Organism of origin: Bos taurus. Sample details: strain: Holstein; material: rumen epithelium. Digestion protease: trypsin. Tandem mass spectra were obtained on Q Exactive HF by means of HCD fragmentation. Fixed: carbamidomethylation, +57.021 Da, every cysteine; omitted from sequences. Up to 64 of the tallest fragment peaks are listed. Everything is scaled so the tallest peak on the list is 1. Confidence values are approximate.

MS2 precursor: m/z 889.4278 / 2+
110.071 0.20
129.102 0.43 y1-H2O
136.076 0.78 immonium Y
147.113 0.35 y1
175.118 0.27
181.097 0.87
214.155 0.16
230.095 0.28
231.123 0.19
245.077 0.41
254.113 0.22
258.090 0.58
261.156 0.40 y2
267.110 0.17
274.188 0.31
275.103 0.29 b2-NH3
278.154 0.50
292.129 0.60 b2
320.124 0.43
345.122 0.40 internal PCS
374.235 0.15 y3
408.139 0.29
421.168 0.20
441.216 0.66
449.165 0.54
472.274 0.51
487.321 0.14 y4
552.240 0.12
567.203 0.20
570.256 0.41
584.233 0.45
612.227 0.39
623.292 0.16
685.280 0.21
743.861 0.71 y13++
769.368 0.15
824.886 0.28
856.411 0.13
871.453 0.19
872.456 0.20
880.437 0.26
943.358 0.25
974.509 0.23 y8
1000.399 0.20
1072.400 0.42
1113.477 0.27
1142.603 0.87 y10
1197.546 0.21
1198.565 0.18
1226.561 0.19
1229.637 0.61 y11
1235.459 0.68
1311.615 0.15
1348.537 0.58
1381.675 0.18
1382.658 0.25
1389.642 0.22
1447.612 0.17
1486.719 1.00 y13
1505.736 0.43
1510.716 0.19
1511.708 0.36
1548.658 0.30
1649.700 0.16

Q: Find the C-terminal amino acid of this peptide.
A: K, that is, lysine.

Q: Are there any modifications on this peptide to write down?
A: None.

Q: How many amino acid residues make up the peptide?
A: It has 15 residues.

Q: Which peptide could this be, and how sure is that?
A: YQPCSPATQEELINK (99%)

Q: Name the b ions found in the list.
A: b2.

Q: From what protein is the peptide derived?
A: Elongation factor G, mitochondrial (GFM1, A0AAA9TGR1), residues 728 to 742.